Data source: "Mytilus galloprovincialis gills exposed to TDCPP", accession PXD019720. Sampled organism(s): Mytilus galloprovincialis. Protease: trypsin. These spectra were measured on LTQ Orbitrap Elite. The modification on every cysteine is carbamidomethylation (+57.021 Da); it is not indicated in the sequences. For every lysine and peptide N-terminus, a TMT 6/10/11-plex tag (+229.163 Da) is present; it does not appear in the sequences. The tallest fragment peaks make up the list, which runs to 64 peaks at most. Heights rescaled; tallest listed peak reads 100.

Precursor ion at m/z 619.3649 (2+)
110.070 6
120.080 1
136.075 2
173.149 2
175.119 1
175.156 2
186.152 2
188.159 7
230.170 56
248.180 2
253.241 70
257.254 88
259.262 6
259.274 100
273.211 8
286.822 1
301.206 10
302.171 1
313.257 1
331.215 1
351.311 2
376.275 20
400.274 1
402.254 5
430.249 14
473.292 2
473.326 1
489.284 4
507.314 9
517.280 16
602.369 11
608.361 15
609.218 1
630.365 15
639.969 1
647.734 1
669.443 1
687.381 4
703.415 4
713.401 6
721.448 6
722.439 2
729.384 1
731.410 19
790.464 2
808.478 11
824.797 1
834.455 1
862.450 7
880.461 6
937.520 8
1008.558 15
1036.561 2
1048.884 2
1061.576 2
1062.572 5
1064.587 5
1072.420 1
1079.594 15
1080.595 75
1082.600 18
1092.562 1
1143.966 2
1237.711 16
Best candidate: AESLTMK
Certainty: 0.99
Modified residues: only the fixed ones | Formula: C48[13C]8H98N10[15N]2O16S | Intensity explained: 36% | Backbone bonds with an ion: 6 of 6 | Source protein: H15 domain-containing protein (MGAL_10B093804, A0A8B6DHD7) | Taxon: Mytilus galloprovincialis | Precursor neutral mass: 1236.715 Da | Order not fixed by the main ion series: none
Peak annotations:
230.17  intact tag
273.21  a1+
301.21  b1+
302.17  internal SLT
376.28  y1+
402.25  a2+
430.25  b2+
489.28  a3+
507.31  y2+
517.28  b3+
602.37  a4+
608.36  y3+
630.37  b4+
703.42  a5+
713.40  b5-H2O+
721.45  y4+
731.41  b5+
790.46  y5-H2O+
808.48  y5+
834.46  a6+
862.45  b6+
937.52  y6+
1237.71  precursor+